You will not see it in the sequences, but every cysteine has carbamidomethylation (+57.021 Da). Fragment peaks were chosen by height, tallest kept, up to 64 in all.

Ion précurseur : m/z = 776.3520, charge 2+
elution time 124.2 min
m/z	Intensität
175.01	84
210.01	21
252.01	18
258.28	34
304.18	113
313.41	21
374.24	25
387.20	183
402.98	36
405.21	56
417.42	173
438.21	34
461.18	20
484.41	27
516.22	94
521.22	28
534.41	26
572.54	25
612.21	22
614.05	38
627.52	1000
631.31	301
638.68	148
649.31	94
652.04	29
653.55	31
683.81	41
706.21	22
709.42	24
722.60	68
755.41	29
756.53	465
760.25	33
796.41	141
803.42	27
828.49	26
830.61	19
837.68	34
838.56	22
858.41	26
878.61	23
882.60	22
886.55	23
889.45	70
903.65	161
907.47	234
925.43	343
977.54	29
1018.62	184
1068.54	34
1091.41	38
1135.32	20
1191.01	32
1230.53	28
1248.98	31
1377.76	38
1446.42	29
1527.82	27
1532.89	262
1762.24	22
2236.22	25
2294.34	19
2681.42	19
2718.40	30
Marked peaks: y5 627.52, y6 756.53, b7 925.43, b5-18 631.31, b7-18 907.47, y8 1018.62, b3-18 387.20, y3 417.42, y7 903.65, y10^2 638.68, b6 796.41, y2 304.18, b4-18 516.22, b5 649.31, y1 175.01, b3 405.21, b11 1377.76, b10-18 1230.53, b4 534.41, y7-17 886.55
Proposed peptide: EFQEDFEPILER - almost certain, 99%
Modified residues: none | Chemical formula: C70H102N16O24 | Calculated monoisotopic mass: 1550.7253 Da | Precursor error: -23.1 ppm | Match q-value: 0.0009 | Neutral mass: 1550.689 Da

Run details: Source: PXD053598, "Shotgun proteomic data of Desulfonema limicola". Derived from Desulfonema limicola str. Jadebusen. Proteins were cut into peptides with trypsin. Instrument: Bruker Daltonics amaZon series. Low-resolution MS/MS; allow 0.5 m/z on fragment masses.